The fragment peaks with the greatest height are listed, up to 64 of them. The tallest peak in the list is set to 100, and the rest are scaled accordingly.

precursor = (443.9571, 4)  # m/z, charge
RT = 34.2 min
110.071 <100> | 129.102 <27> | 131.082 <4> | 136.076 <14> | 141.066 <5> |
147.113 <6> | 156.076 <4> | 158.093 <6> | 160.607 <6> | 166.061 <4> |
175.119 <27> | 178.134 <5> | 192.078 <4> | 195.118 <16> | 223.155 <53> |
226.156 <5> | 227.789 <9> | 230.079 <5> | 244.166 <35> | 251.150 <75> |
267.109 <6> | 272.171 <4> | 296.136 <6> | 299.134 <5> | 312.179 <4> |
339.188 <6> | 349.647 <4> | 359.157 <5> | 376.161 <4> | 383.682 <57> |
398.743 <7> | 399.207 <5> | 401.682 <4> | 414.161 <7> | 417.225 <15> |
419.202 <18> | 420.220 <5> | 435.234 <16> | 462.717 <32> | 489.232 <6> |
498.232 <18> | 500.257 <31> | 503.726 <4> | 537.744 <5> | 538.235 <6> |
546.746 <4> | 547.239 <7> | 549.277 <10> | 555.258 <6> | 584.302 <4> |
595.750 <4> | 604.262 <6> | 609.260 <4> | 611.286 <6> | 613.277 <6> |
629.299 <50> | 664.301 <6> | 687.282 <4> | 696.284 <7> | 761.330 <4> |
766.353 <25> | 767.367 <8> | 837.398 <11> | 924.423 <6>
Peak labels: imm(H) 110.071, y1-NH3 158.093, y1 175.119, a2 223.155, internal-ND 230.079, b2 251.150, internal-HE 267.109, internal-SAH 296.136, internal-PSN 299.134, y2 312.179, y6^2 383.682, y3 399.207, internal-PSND 414.161, b4-H2O 417.225, y7^2 419.202, b4 435.234, y8^2 462.717, y9-H2O^2 489.232, y9^2 498.232, y4 500.257, y10-NH3^2 546.746, b5 549.277, y10^2 555.258, y11-NH3^2 604.262, y5-H2O 611.286, y5 629.299, b6 664.301, b7-NH3 761.330, y6 766.353, y7 837.398, y8 924.423
Interpretation: HLPSNDNASAHETSHR
Probability correct: 99%
Alternatives: none in contention
Molecular formula: C71H109N27O27 | Monoisotopic mass: 1771.7986 Da | Backbone bonds with an ion: 13 of 15 | From protein: Zinc finger matrin-type protein 1 (Zmat1, Q3V0C1)

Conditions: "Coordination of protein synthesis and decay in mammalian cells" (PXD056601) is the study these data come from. The sample originates from Mus musculus. Enzyme: trypsin. Fragmentation was carried out by HCD, with Orbitrap Exploris 480 as the instrument.